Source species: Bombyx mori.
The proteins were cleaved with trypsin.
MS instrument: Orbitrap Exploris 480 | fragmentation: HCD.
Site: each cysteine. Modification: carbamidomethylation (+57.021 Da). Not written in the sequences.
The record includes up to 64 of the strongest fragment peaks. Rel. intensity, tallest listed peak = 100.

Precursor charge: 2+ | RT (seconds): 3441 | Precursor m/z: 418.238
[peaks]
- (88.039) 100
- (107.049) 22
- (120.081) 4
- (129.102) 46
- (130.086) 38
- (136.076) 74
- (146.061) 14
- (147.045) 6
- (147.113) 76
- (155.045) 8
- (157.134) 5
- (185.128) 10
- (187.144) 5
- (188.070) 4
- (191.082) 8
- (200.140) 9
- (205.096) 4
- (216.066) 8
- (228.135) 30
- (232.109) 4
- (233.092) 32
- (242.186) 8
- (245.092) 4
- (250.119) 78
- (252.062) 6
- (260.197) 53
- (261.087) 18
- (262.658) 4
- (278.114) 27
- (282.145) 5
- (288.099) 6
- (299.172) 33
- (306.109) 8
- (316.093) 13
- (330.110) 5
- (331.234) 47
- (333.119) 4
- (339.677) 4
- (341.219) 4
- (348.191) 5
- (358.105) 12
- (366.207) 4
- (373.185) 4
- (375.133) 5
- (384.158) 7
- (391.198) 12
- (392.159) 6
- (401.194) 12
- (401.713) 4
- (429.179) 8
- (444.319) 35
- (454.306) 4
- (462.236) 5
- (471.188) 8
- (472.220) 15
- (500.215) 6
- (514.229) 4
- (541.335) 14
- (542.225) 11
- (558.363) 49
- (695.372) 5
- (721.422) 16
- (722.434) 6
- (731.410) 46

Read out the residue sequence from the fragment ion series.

Precursor m/z 418.238, charge 2+, neutral mass 834.461 Da.

Take water plus a proton (19.018) as the start and read the y series from the C-terminus:
y1 147.113: +128.095 = K
y2 260.197: +113.084 = L/I
y3 331.234: +71.037 = A
y4 444.319: +113.085 = L/I
y5 558.363: +114.044 = N
y6 721.422: +163.059 = Y
Intact peptide (MH+) less the final y ion: 114.05 = N

b-ion series, N-terminus onward, starting at 1.007 (a proton):
b2 278.114: +277.107 = a gap that could be N + Y
b3 392.159: +114.045 = N

Matched to NYNLALK, 834.460 Da calc. The mass differences alone cannot distinguish L from I.

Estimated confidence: 99%
Peak identities: 147.113 is y1, 260.197 is y2, 331.234 is y3, 444.319 is y4, 558.363 is y5, 721.422 is y6, 278.114 is b2, 392.159 is b3, 129.102 is y1-H2O, 130.086 is y1-NH3, 242.186 is y2-H2O, 541.335 is y5-NH3, 261.087 is b2-NH3, 375.133 is b3-NH3, 250.119 is a2, 157.134 is internal LA-CO, 185.128 is internal LA, 200.140 is internal NL-CO, 228.135 is internal NL, 299.172 is internal NLA, 391.198 is internal YNL, 462.236 is internal YNLA, 136.076 is Y immonium